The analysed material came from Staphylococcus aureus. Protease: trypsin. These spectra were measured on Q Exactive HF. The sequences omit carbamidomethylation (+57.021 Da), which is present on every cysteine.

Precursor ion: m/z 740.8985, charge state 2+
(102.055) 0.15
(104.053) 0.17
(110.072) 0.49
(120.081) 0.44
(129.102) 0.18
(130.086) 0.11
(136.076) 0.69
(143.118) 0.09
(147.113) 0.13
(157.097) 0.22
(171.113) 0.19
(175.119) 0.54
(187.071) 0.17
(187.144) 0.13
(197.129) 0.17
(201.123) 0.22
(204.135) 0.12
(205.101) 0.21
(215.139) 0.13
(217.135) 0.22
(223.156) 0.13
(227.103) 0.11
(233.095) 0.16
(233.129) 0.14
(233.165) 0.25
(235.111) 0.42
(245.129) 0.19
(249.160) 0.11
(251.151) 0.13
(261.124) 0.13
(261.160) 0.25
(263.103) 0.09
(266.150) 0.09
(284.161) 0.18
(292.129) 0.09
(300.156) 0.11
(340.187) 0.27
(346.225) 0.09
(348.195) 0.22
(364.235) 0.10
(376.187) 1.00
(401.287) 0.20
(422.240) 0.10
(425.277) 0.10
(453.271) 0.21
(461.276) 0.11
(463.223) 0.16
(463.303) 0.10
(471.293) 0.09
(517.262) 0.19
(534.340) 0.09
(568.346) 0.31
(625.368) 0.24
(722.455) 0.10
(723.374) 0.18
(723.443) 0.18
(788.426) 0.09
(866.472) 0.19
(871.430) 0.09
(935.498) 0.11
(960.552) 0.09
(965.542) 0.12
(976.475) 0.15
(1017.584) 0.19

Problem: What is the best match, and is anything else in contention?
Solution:
1. LTSMIFYGPPGIGK	0.99

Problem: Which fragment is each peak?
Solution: 104.05: immonium M, 120.08: immonium F, 129.10: y1-H2O, 130.09: y1-NH3, 136.08: immonium Y, 147.11: y1, 187.14: a2, 197.13: b2-H2O, 204.14: y2, 215.14: b2, 284.16: b3-H2O, 422.24: internal PPGIG, 471.29: y5, 568.35: y6, 625.37: y7, 788.43: y8, 935.50: y9